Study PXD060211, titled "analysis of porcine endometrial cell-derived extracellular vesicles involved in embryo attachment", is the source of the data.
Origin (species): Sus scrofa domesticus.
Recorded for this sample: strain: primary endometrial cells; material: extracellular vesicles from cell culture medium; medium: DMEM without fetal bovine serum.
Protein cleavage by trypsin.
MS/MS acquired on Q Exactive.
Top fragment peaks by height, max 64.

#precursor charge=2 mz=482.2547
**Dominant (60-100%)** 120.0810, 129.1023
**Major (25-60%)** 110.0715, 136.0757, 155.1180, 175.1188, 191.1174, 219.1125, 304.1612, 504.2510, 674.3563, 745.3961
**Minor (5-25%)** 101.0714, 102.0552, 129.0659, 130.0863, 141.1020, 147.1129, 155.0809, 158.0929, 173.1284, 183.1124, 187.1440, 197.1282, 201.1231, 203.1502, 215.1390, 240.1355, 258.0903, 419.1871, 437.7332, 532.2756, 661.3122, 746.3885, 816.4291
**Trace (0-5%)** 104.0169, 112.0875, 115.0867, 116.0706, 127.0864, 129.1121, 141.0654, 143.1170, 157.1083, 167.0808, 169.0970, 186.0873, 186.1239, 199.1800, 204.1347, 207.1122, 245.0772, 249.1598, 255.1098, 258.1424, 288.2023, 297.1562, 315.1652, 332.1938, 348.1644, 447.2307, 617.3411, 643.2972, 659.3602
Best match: FAAGLGSQGR, 99%
Calculated monoisotopic mass: 962.4934 Da
Precursor mass error: +1.5 ppm
Explained intensity: 41%
Cleavages seen: 7 of 9
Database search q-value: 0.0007
Precursor neutral mass: 962.495 Da
Stretches of unproven order: S7-G9
Fragment assignments:
101.0714 Q immonium
112.0875 R-NH3 immonium
120.0810 F immonium
129.1121 R immonium
157.1083 y1-H2O
158.0929 y1-NH3
175.1188 y1
191.1174 a2
219.1125 b2
240.1355 int(LGS-H2O)
258.1424 int(LGS)
315.1652 int(GLGS)
447.2307 y4
504.2510 y5
617.3411 y6
674.3563 y7
745.3961 y8
816.4291 y9